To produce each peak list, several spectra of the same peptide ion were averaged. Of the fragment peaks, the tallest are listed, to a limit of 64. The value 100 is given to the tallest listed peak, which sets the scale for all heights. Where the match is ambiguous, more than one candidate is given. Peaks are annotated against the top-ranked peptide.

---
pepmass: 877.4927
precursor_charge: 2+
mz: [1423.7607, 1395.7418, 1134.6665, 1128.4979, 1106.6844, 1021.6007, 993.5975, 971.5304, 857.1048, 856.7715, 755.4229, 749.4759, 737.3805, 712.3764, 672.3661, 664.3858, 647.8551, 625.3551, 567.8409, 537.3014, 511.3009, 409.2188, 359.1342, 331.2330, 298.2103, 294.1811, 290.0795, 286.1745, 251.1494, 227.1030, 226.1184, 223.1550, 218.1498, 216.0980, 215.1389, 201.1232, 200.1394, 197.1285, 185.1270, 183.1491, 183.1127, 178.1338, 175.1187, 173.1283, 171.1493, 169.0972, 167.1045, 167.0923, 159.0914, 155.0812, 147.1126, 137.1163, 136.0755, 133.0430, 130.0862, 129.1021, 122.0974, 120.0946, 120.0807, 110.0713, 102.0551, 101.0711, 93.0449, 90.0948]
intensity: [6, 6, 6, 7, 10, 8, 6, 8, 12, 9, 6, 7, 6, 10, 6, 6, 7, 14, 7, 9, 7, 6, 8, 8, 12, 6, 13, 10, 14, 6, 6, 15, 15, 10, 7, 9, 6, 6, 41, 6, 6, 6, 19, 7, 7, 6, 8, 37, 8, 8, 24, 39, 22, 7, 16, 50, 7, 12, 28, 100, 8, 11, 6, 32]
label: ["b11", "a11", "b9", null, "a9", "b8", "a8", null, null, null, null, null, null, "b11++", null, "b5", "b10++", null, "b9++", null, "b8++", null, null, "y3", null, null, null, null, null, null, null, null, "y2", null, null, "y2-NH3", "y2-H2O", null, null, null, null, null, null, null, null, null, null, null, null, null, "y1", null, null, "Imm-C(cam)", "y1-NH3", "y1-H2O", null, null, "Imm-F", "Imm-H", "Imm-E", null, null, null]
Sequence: KLHERLPFIC(cam)ELAK
How sure: near certain, 99%
Mods: carbamidomethylation on C10 | Bond coverage: 7 of 13 | Taxon: Escherichia coli

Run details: Species of origin: Escherichia coli. Spectra were acquired by HCD fragmentation.